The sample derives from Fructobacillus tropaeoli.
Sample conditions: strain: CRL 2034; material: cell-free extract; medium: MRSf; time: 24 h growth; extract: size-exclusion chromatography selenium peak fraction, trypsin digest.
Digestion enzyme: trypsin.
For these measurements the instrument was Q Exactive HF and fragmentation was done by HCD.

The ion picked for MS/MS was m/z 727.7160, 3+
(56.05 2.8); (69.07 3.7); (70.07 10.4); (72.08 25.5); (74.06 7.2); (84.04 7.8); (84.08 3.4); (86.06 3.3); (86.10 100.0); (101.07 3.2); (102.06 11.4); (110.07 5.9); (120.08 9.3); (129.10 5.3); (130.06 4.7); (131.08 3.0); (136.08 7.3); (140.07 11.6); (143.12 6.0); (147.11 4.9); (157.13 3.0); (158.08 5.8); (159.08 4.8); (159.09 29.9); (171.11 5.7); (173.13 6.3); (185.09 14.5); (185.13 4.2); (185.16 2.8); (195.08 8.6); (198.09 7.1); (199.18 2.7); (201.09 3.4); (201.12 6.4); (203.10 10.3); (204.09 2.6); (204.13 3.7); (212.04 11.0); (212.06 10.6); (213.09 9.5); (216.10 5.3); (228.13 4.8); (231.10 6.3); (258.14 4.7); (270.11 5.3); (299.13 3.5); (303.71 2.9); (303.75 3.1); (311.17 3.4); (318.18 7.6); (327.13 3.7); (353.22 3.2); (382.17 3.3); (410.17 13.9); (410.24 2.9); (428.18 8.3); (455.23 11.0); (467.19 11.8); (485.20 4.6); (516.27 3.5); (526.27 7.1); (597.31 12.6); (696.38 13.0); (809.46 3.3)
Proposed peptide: ETGGTGLGLSIAEWIVAAHNGK, 90%
PTMs: none; Share of listed intensity explained: 69%; Observed mass: 2180.126 Da; Order not shown by the fragments: E1-T2, G3-W14
Peak assignments: 72.08 Imm-V; 74.06 y1^2; 84.04 Imm-E-H2O; 84.08 Imm-K-NH3; 86.10 Imm-L/I; 102.06 a1; 110.07 Imm-H; 129.10 y1-H2O; 131.08 int TG-CO; 143.12 int GL-CO; 147.11 y1; 157.13 int IA-CO; 159.08 int TG; 159.09 Imm-W; 171.11 int GL; 173.13 int LS-CO; 185.13 int IA; 198.09 int TGG-H2O; 201.09 int AE; 201.12 int LS; 203.10 a2; 204.13 y2; 213.09 b2-H2O; 216.10 int TGG; 228.13 int GLG; 231.10 b2; 258.14 int GLS; 270.11 b3-H2O; 318.18 y3; 327.13 b4-H2O; 428.18 b5-H2O; 455.23 y4; 485.20 b6-H2O; 526.27 y5; 597.31 y6; 696.38 y7; 809.46 y8